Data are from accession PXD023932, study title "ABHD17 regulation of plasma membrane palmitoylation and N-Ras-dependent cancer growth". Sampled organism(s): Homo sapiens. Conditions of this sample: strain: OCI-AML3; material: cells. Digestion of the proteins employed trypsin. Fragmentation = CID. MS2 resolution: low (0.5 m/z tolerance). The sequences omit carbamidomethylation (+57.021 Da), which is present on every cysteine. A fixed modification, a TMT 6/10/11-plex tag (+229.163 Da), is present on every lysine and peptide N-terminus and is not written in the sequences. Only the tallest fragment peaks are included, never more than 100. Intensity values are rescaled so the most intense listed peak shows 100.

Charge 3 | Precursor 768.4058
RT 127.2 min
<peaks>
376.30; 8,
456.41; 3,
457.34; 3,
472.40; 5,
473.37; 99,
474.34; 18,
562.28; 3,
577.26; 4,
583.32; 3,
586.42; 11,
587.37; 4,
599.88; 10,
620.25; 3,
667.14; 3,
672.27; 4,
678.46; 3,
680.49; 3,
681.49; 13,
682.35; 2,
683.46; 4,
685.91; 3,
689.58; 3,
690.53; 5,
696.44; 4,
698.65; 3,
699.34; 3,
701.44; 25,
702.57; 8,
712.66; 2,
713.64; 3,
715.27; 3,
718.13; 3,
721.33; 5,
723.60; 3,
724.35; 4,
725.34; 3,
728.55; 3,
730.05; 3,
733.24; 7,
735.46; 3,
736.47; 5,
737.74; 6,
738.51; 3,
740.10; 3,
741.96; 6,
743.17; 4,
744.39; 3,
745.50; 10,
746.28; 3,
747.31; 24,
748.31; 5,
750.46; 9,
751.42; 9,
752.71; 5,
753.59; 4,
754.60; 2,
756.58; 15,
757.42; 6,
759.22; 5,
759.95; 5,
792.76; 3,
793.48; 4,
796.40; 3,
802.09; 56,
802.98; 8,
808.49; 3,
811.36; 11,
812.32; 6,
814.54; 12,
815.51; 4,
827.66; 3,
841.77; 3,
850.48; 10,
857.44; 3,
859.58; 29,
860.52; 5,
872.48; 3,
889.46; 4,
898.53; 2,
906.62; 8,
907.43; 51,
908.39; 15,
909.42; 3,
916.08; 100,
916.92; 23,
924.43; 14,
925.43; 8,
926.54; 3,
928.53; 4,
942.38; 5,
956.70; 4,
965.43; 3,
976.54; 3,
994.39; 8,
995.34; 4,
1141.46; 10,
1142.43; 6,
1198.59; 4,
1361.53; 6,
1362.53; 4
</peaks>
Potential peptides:
- M(+15.99)QDTSVSFGYQLDLPK (firm, 99%)
Modified residues: oxidation on M1
Formula: C97[13C]8H165N21[15N]2O32S
Monoisotopic mass: 2302.1921 Da
Intensity explained: 60%
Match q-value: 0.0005
Protein: Mitochondrial import receptor subunit TOM40 homolog (TOMM40, O96008)
Protein's organism: Homo sapiens
Annotated peaks: y1 (376.30) | y2 (473.37) | y2 isotope (474.34) | y3 (586.42) | y3 isotope (587.37) | b9^2+ (599.88) | b3 (620.25) | b10^2+ (681.49) | y4-18 (683.46) | y4 (701.44) | y4 isotope (702.57) | b4 (721.33) | b11^2+ (745.50) | b12^2+ (802.09) | y5 (814.54) | y5 isotope (815.51) | b13-18^2+ (850.48) | b13^2+ (859.58) | b6-18 (889.46) | b6 (907.43) | b6 isotope (908.39) | b14^2+ (916.08) | b7 (994.39) | b7 isotope (995.34) | b8 (1141.46) | b8 isotope (1142.43) | b9 (1198.59)